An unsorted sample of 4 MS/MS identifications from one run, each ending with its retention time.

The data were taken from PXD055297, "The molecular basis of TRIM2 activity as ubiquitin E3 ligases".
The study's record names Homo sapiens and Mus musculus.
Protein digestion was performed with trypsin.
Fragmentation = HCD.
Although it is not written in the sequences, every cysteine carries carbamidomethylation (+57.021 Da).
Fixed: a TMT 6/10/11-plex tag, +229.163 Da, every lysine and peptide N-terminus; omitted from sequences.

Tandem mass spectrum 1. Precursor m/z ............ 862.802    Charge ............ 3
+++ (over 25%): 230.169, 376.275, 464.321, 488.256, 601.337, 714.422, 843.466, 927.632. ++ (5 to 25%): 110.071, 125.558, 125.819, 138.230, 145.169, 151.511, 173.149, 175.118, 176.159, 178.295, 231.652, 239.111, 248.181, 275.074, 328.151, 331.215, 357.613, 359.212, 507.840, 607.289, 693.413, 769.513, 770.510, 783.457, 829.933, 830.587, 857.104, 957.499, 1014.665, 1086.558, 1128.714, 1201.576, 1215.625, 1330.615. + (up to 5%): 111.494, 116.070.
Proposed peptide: EELLENEDEQNSPPKK - 0.99
What each peak is:
  230.17 cleaved tag
  331.22 a1
  359.21 b1
  376.28 y1
  464.32 y4++
  488.26 b2
  507.84 y5++
  601.34 b3
  693.41 y8++
  714.42 b4
  830.59 y3
  843.47 b5
  927.63 y4
  957.50 b6
  1014.67 y5
  1086.56 b7
  1128.71 y6
  1201.58 b8
  1330.62 b9
RT (min): 47.6

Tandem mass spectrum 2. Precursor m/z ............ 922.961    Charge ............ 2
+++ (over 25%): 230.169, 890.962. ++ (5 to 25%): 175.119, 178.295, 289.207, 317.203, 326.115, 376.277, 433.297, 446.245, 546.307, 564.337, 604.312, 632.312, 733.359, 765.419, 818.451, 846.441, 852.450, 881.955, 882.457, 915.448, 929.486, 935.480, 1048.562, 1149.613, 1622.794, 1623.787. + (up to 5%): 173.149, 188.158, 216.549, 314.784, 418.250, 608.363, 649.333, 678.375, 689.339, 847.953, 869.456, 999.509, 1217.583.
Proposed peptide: SEGETIM(+15.99)SSNMGK - 0.99
What each peak is:
  230.17 cleaved tag
  289.21 a1
  317.20 b1
  376.28 y1
  418.25 a2
  433.30 y2
  446.25 b2
  564.34 y3
  604.31 a4
  632.31 b4
  678.38 y4
  733.36 b5
  765.42 y5
  818.45 a6
  846.44 b6
  852.45 y6
  890.96 p-CH4SO++
  935.48 y7-CH4SO
  1048.56 y8-CH4SO
  1149.61 y9-CH4SO
  1217.58 b10-CH4SO
RT (min): 35.4

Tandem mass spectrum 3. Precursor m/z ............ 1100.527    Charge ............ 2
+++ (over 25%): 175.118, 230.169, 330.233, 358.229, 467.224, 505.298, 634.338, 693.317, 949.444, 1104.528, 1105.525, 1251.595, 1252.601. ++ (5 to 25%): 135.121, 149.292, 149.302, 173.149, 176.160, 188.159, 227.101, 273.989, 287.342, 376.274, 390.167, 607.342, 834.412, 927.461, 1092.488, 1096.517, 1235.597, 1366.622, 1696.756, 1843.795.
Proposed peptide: QFEAEDFPSLNPEYER - 0.99
What each peak is:
  175.12 y1
  227.10 int(PE)
  230.17 cleaved tag
  330.23 a1
  358.23 b1
  390.17 int(PEY)
  467.22 y3
  505.30 b2
  634.34 b3
  693.32 y5
  834.41 b5
  949.44 b6
  1096.52 b7
  1104.53 y9
  1105.53 y9 iso1
  1251.60 y10
  1366.62 y11
RT (min): 73.2

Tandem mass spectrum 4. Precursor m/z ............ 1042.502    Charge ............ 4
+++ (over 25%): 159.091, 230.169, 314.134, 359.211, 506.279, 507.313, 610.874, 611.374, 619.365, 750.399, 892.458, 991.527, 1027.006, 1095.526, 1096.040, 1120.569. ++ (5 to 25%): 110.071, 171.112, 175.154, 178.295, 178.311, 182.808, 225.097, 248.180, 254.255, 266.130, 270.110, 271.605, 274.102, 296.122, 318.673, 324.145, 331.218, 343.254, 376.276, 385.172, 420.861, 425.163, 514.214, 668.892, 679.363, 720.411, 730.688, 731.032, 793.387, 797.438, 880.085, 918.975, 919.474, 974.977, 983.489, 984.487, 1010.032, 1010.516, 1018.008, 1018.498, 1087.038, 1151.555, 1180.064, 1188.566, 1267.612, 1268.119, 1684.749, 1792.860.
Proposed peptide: EFITGDVEPTDAESAWHSENEEEDKLAGDMK - 0.99
What each peak is:
  110.07 imm H
  159.09 imm W
  225.10 int(HS)
  230.17 cleaved tag
  274.10 int(TGD)
  296.12 int(PTD-H2O)
  314.13 int(PTD)
  324.15 int(WH)
  331.22 a1
  359.21 b1
  376.28 y1
  385.17 int(PTDA)
  506.28 b2
  507.31 y2
  514.21 int(PTDAE)
  610.87 y7++
  611.37 y7++ iso1
  619.37 b3
  679.36 y4
  720.41 b4
  730.69 y15+++
  750.40 y5
  797.44 y10++
  892.46 b6
  918.98 y12++
  974.98 y13-NH3++
  983.49 y13++
  991.53 b7
  1018.01 y14-H2O++
  1018.50 y14-NH3++
  1027.01 y14++
  1087.04 y15-NH3++
  1095.53 y15++
  1120.57 b8
  1180.06 y16-NH3++
  1188.57 y16++
  1267.61 y18++
  1268.12 y18++ iso1
RT (min): 78.7